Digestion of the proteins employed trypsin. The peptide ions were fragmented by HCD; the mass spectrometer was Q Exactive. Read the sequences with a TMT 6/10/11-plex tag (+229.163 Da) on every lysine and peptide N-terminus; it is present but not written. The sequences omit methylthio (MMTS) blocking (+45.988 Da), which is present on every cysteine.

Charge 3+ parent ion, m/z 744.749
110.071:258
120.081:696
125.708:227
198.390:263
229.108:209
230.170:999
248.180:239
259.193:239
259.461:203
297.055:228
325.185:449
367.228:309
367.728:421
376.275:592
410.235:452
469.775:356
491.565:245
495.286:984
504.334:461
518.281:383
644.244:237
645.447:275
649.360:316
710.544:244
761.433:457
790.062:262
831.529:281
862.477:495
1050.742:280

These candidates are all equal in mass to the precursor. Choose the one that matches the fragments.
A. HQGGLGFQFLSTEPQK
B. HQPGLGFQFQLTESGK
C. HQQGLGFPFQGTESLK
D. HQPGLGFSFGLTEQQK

Choice D, HQPGLGFSFGLTEQQK.

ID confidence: 99%
Annotation: 110.071 [Imm-H] | 120.081 [Imm-F] | 230.170 [tag ion] | 325.185 [b4²⁺] | 367.228 [b1] | 376.275 [y1] | 410.235 [b6²⁺] | 495.286 [b2] | 504.334 [y2] | 518.281 [b8-H2O²⁺] | 649.360 [b4] | 761.433 [y4] | 862.477 [y5]